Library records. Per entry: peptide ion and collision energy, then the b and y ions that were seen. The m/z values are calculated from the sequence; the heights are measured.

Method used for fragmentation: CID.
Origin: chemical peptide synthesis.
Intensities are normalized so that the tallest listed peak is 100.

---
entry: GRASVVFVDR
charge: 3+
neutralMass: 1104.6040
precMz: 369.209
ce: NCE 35
ions:
  175.119: 4  # y(1)+
  195.111: 4  # y(3)++
  236.137: 2  # b(5)++
  268.645: 71  # y(4)++
  285.672: 70  # b(6)++
  290.146: 10  # y(2)+
  318.179: 20  # y(5)++
  359.206: 69  # b(7)++
  389.214: 43  # y(3)+
  408.740: 18  # b(8)++
  466.253: 2  # b(9)++
  471.267: 33  # b(5)+
  536.283: 100  # y(4)+
  570.336: 45  # b(6)+
  635.351: 3  # y(5)+
  717.404: 5  # b(7)+

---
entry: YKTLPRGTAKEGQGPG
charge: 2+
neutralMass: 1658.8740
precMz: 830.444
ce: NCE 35
ions:
  292.166: 5  # b(2)+
  358.172: 1  # y(4)+
  393.213: 2  # b(3)+
  506.297: 8  # b(4)+
  544.236: 2  # y(6)+
  634.341: 16  # y(13)++
  651.862: 1  # b(12)++
  672.331: 7  # y(7)+
  684.865: 34  # y(14)++
  715.891: 100  # b(13)++
  743.368: 3  # y(8)+
  744.402: 38  # b(14)++
  748.913: 11  # y(15)++
  759.451: 6  # b(6)+
  792.928: 10  # b(15)++
  816.473: 3  # b(7)+
  844.416: 2  # y(9)+
  901.437: 6  # y(10)+
  917.520: 2  # b(8)+
  988.557: 7  # b(9)+
  1057.538: 2  # y(11)+
  1116.652: 23  # b(10)+
  1154.591: 38  # y(12)+
  1245.695: 18  # b(11)+
  1267.675: 3  # y(13)+
  1302.716: 3  # b(12)+
  1368.723: 13  # y(14)+
  1487.797: 2  # b(14)+

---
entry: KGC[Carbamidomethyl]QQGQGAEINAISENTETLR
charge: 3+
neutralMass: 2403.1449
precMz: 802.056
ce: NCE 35
ions:
  288.203: 4  # y(2)+
  389.251: 17  # y(3)+
  458.209: 2  # b(9)++
  474.213: 3  # b(4)+
  475.233: 2  # y(8)++
  518.293: 12  # y(4)+
  522.730: 9  # b(10)++
  531.775: 3  # y(9)++
  567.293: 2  # y(10)++
  579.272: 8  # b(11)++
  602.271: 2  # b(5)+
  619.341: 9  # y(5)+
  624.315: 3  # y(11)++
  636.294: 12  # b(12)++
  659.293: 4  # b(6)+
  671.812: 100  # b(13)++
  680.857: 4  # y(12)++
  728.354: 87  # b(14)++
  733.384: 21  # y(6)+
  745.378: 2  # y(13)++
  771.870: 23  # b(15)++
  780.897: 4  # y(14)++
  787.352: 6  # b(7)+
  836.391: 17  # b(16)++
  844.373: 7  # b(8)+
  862.427: 28  # y(7)+
  893.413: 15  # b(17)++
  915.410: 5  # b(9)+
  943.937: 25  # b(18)++
  949.458: 79  # y(8)+
  1008.458: 41  # b(19)++
  1030.006: 2  # y(19)++
  1044.453: 16  # b(10)+
  1058.982: 9  # b(20)++
  1062.543: 30  # y(9)+
  1115.524: 40  # b(21)++
  1133.580: 8  # y(10)+
  1157.537: 8  # b(11)+
  1247.623: 9  # y(11)+
  1271.580: 3  # b(12)+
  1342.617: 4  # b(13)+
  1455.701: 2  # b(14)+

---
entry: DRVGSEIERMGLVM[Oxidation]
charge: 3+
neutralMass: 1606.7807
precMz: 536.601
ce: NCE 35
ions:
  166.053: 7  # y(1)+
  265.122: 7  # y(2)+
  378.206: 2  # y(3)+
  379.196: 2  # b(7)++
  435.227: 2  # y(4)+
  443.717: 1  # b(8)++
  482.751: 1  # y(8)++
  515.257: 7  # b(5)+
  521.767: 5  # b(9)++
  566.268: 3  # y(5)+
  587.288: 6  # b(10)++
  615.798: 12  # b(11)++
  644.300: 3  # b(6)+
  672.340: 41  # b(12)++
  721.875: 77  # b(13)++
  722.369: 100  # y(6)+
  746.884: 2  # y(13)++
  851.411: 2  # y(7)+

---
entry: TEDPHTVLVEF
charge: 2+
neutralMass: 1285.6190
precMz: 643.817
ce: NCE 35
ions:
  231.098: 18  # b(2)+
  295.129: 22  # y(2)+
  346.124: 9  # b(3)+
  394.197: 7  # y(3)+
  422.732: 2  # y(7)++
  443.177: 1  # b(4)+
  447.222: 2  # b(8)++
  496.756: 7  # b(9)++
  507.281: 10  # y(4)+
  528.772: 3  # y(9)++
  561.277: 87  # b(10)++
  580.236: 4  # b(5)+
  593.293: 2  # y(10)++
  606.350: 3  # y(5)+
  681.284: 3  # b(6)+
  707.397: 2  # y(6)+
  780.352: 19  # b(7)+
  844.456: 2  # y(7)+
  893.436: 25  # b(8)+
  941.509: 14  # y(8)+
  992.505: 100  # b(9)+
  1056.536: 15  # y(9)+
  1121.547: 24  # b(10)+

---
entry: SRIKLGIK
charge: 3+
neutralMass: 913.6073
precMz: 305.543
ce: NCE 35
ions:
  130.602: 44  # y(2)++
  147.113: 38  # y(1)+
  215.655: 51  # y(4)++
  243.163: 12  # b(4)++
  244.140: 38  # b(2)+
  260.197: 14  # y(2)+
  279.702: 6  # y(5)++
  299.705: 65  # b(5)++
  317.218: 100  # y(3)+
  328.216: 10  # b(6)++
  336.244: 9  # y(6)++
  357.224: 38  # b(3)+
  384.758: 43  # b(7)++
  414.295: 6  # y(7)++
  430.302: 64  # y(4)+
  485.319: 78  # b(4)+
  558.397: 1  # y(5)+
  598.404: 4  # b(5)+
  655.425: 2  # b(6)+

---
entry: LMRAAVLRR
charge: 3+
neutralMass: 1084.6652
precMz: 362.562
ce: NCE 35
ions:
  166.114: 5  # y(2)++
  175.119: 70  # y(1)+
  201.120: 16  # b(3)++
  222.656: 9  # y(3)++
  236.639: 7  # b(4)++
  245.132: 5  # b(2)+
  272.190: 20  # y(4)++
  307.708: 43  # y(5)++
  321.691: 7  # b(6)++
  331.220: 18  # y(2)+
  343.227: 66  # y(6)++
  378.233: 5  # b(7)++
  401.233: 16  # b(3)+
  421.278: 20  # y(7)++
  444.304: 27  # y(3)+
  456.284: 100  # b(8)++
  472.270: 50  # b(4)+
  486.798: 30  # y(8)++
  543.307: 45  # b(5)+
  614.410: 2  # y(5)+
  642.376: 16  # b(6)+
  755.460: 9  # b(7)+

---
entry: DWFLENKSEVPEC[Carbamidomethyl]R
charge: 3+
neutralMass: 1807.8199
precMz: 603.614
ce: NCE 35
ions:
  281.126: 37  # y(4)++
  302.114: 6  # b(2)+
  330.660: 9  # y(5)++
  335.150: 4  # y(2)+
  449.182: 4  # b(3)+
  464.192: 6  # y(3)+
  467.227: 2  # b(7)++
  510.743: 3  # b(8)++
  559.767: 4  # y(9)++
  561.245: 100  # y(4)+
  562.266: 33  # b(4)+
  575.264: 23  # b(9)++
  624.798: 78  # b(10)++
  660.313: 11  # y(5)+
  673.325: 2  # b(11)++
  680.830: 11  # y(11)++
  691.309: 2  # b(5)+
  754.364: 32  # y(12)++
  789.356: 2  # y(6)+
  805.352: 2  # b(6)+
  817.861: 1  # b(13)++
  876.388: 1  # y(7)+
  933.446: 2  # b(7)+
  1149.521: 19  # b(9)+
  1248.589: 12  # b(10)+

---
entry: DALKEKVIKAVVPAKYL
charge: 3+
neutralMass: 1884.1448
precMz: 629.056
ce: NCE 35
ions:
  187.071: 1  # b(2)+
  247.652: 2  # y(4)++
  295.165: 19  # y(2)+
  296.179: 4  # y(5)++
  300.155: 3  # b(3)+
  343.198: 1  # b(6)++
  423.260: 4  # y(3)+
  428.250: 2  # b(4)+
  449.274: 2  # b(8)++
  494.297: 4  # y(4)+
  494.813: 6  # y(9)++
  513.321: 28  # b(9)++
  548.840: 17  # b(10)++
  551.355: 3  # y(10)++
  557.293: 6  # b(5)+
  591.350: 87  # y(5)+
  598.374: 25  # b(11)++
  600.889: 22  # y(11)++
  647.908: 38  # b(12)++
  664.937: 4  # y(12)++
  685.388: 4  # b(6)+
  690.419: 19  # y(6)+
  696.435: 5  # b(13)++
  729.458: 14  # y(13)++
  731.953: 46  # b(14)++
  784.456: 9  # b(7)+
  789.487: 12  # y(7)+
  793.506: 14  # y(14)++
  796.001: 100  # b(15)++
  850.048: 4  # y(15)++
  860.524: 17  # y(8)+
  877.532: 15  # b(16)++
  885.566: 2  # y(16)++
  897.540: 16  # b(8)+
  988.619: 2  # y(9)+
  1025.635: 2  # b(9)+
  1096.672: 1  # b(10)+
  1195.741: 2  # b(11)+
  1294.809: 13  # b(12)+

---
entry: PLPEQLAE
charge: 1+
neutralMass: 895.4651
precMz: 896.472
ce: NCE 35
ions:
  437.239: 4  # b(4)+
  460.240: 3  # y(4)+
  565.298: 10  # b(5)+
  678.382: 43  # b(6)+
  686.336: 100  # y(6)+
  749.419: 49  # b(7)+
  799.420: 3  # y(7)+

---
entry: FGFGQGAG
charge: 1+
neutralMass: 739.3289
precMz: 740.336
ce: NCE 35
ions:
  332.156: 10  # y(4)+
  352.166: 9  # b(3)+
  389.178: 19  # y(5)+
  409.187: 8  # b(4)+
  536.246: 40  # y(6)+
  537.246: 100  # b(5)+
  593.268: 7  # y(7)+
  594.267: 17  # b(6)+
  665.304: 81  # b(7)+